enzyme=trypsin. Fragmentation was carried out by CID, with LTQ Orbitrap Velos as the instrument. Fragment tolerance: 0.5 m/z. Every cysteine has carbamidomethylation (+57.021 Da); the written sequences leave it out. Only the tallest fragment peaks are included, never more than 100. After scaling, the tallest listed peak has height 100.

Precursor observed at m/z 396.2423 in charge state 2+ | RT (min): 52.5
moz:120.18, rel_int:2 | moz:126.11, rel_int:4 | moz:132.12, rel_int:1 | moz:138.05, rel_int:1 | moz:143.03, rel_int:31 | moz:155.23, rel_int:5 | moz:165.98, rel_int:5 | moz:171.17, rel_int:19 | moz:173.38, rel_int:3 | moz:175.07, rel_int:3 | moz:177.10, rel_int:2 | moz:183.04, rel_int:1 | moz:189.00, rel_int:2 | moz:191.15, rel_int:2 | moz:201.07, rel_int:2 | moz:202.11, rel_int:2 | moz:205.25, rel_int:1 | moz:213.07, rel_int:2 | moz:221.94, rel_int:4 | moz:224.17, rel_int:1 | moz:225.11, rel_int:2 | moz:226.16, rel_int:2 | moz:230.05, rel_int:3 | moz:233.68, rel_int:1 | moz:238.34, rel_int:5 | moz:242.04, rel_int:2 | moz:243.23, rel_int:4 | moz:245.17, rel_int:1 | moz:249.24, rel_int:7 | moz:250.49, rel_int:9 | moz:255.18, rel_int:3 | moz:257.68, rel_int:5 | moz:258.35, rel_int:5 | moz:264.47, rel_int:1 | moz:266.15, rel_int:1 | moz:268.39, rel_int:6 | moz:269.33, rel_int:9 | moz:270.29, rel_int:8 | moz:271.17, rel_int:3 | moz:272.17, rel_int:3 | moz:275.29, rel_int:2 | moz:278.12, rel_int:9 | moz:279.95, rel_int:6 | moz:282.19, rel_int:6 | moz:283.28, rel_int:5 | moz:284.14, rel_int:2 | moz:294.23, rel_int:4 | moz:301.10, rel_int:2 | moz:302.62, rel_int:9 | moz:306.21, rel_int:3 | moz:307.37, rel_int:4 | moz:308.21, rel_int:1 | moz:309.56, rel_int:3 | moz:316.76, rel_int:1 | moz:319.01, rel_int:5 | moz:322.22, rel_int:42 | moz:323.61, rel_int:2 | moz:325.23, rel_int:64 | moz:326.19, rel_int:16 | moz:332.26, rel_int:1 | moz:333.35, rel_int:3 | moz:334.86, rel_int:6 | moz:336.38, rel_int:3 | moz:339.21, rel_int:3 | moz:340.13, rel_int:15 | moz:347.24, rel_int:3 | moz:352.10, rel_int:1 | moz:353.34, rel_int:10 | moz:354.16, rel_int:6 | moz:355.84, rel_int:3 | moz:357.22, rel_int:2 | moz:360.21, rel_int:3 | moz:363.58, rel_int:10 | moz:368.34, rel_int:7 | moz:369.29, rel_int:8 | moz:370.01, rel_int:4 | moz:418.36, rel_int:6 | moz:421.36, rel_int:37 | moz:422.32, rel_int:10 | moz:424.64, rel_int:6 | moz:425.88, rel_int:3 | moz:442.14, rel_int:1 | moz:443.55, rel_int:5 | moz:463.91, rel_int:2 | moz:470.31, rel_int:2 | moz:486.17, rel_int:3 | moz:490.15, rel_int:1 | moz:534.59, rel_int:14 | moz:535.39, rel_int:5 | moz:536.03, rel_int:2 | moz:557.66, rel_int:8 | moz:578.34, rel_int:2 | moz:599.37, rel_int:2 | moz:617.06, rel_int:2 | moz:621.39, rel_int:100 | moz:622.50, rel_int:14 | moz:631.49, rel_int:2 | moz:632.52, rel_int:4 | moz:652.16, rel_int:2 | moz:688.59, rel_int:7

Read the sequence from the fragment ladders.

The precursor at m/z 396.2423 with charge 2+ has a neutral mass of 790.470 Da.

From the C-terminus, the y series, with water plus one proton (19.018) as its origin:
y1 175.07: +156.05 = R
y2 322.22: +147.15 = F
y3 421.36: +99.14 = V
y4 534.59: +113.23 = L/I
y5 621.39: +86.80 = S
Step from the last y ion to MH+: 170.09 = a gap that could be A + V, or G + L/I

The steps fix <170.09>SLVFR, where a mass stands for residues that they leave open. I and L are not distinguished.

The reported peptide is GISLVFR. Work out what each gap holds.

170.09 Da is GI, whose residues add up to 170.106.
The peptide's calculated mass is 790.470 Da.

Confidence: 0.95
Matched peaks: 143.03 [a2] | 171.17 [b2] | 175.07 [y1] | 322.22 [y2] | 353.34 [b4-H2O] | 421.36 [y3] | 422.32 [y3 13C] | 534.59 [y4] | 535.39 [y4 13C] | 621.39 [y5] | 622.50 [y5 13C]